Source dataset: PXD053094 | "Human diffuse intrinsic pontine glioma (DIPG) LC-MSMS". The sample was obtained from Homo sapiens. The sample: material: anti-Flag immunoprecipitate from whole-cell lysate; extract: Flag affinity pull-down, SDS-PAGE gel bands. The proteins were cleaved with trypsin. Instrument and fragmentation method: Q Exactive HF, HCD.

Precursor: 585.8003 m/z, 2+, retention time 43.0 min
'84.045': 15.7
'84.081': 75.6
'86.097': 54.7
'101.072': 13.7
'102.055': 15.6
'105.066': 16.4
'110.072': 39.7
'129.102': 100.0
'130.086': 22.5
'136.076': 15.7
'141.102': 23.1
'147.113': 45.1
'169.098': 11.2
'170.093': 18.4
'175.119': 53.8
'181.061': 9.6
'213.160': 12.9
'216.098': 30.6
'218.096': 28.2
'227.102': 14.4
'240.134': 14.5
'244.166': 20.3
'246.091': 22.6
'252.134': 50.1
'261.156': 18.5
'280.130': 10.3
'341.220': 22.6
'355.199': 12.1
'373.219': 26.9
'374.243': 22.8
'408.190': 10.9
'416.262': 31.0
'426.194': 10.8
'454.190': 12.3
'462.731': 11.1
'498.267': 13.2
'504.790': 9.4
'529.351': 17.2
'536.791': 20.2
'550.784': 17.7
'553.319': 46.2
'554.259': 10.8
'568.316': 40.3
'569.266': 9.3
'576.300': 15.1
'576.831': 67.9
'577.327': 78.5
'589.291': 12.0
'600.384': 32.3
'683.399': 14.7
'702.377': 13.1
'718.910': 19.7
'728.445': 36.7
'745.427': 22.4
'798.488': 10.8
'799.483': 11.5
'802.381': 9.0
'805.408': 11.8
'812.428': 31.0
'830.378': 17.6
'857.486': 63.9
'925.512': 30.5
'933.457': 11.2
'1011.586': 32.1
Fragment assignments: 84.05 imm E-H2O | 84.08 imm K-NH3 | 86.10 imm L/I | 102.06 imm E | 129.10 y1-H2O | 130.09 y1-NH3 | 147.11 y1 | 218.10 a2 | 244.17 y2 | 246.09 b2 | 341.22 y3 | 812.43 y7 | 830.38 b7 | 925.51 y8
Best candidate: NMLGEREPPK
Posterior probability: 99%
Could also be: -
Modified residues: none | Molecular formula: C49H83N15O16S | Calculated mass: 1169.5863 Da | Precursor mass error: -0.2 ppm | Cleavages seen: 5 of 9 | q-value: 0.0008 | Species: Homo sapiens | Observed mass: 1169.586 Da | Residues whose order the peaks leave open: N1-M2, G4-E7